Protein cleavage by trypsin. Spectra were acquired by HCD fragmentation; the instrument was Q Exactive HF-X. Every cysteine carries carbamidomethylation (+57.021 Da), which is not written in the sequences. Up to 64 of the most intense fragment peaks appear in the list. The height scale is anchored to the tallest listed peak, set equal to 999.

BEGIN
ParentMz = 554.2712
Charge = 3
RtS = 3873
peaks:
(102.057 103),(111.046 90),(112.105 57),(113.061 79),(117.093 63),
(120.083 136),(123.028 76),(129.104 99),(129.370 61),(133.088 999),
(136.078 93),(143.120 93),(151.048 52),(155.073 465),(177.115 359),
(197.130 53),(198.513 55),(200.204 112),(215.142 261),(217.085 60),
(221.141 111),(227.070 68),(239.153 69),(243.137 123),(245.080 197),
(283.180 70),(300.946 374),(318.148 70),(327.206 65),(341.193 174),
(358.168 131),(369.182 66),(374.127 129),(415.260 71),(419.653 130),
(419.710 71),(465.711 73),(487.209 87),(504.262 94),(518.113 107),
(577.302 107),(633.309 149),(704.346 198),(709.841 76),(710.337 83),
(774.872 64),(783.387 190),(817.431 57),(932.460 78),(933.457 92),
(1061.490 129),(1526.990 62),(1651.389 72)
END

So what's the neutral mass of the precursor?
1659.792 Da, calculated as (m/z − 1.00728) × 3.

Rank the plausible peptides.
IEDELEDLAEYHGK
Chance of being right: 0.99

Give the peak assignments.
[(102.057, "imm(E)"), (129.104, "y1-H2O"), (136.078, "imm(Y)"), (215.142, "a2"), (243.137, "b2"), (341.193, "y3"), (358.168, "b3"), (374.127, "int. EDE"), (487.209, "b4"), (504.262, "y4"), (633.309, "y5"), (704.346, "y6"), (709.841, "y12 2+"), (710.337, "y12 2+ M+1"), (817.431, "y7"), (932.460, "y8"), (933.457, "y8 M+1"), (1061.490, "y9")]

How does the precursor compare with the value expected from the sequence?
Calculated m/z 554.2615 implies an error of +17.4 ppm.